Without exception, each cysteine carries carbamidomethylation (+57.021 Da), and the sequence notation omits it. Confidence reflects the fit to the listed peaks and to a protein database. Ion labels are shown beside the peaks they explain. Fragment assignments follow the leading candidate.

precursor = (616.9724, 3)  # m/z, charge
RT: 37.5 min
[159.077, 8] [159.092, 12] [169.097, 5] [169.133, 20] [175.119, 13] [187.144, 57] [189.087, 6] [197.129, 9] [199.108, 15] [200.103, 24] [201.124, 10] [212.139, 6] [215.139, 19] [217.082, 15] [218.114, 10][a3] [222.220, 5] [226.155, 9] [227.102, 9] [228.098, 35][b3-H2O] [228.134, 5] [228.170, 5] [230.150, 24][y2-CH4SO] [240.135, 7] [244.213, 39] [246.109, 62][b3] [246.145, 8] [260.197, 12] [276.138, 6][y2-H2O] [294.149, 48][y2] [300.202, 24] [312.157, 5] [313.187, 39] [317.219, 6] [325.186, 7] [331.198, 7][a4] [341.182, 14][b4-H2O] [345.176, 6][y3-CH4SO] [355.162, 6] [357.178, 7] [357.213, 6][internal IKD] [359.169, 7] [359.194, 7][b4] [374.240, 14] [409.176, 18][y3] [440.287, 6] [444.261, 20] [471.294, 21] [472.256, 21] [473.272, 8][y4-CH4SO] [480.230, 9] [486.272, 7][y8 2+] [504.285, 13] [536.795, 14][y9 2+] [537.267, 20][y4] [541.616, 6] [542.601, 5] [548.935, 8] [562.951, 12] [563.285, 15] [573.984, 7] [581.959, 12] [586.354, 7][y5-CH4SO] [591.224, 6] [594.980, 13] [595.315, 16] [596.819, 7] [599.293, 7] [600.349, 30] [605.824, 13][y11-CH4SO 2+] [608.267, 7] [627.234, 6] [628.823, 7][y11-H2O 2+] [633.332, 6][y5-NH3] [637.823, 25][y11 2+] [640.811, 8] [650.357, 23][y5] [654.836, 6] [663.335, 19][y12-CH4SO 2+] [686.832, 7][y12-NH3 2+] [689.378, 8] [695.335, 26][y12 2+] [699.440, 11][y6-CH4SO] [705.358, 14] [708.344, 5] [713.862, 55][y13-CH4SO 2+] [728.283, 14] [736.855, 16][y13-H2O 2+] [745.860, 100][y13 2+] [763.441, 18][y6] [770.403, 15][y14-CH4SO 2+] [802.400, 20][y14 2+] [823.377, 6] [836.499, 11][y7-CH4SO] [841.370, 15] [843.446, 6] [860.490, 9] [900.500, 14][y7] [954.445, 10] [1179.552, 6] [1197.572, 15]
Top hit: SGTITDSDTAHIIKDM[Oxidation]K (prob. 0.99)
Molecular formula: C76H129N21O30S; Share of listed intensity explained: 46%; Bond coverage: 12 of 16; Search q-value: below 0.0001; Precursor neutral mass: 1847.895 Da; Order not shown by the fragments: S1-T3, S7-D8, M16-K17

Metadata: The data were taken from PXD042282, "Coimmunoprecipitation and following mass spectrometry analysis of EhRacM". The sample comes from Entamoeba histolytica HM-1:IMSS. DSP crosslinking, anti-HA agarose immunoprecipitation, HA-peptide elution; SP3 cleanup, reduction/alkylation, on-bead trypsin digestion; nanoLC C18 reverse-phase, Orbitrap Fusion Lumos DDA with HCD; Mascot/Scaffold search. Sample conditions: strain: HM-1:IMSS; material: trophozoites; genotype: HA-EhRacM overexpression; treatment: DSP crosslinking; medium: BIS medium; extract: anti-HA co-immunoprecipitation eluate. Digestion was done with trypsin. Instrument of acquisition: Orbitrap Fusion Lumos.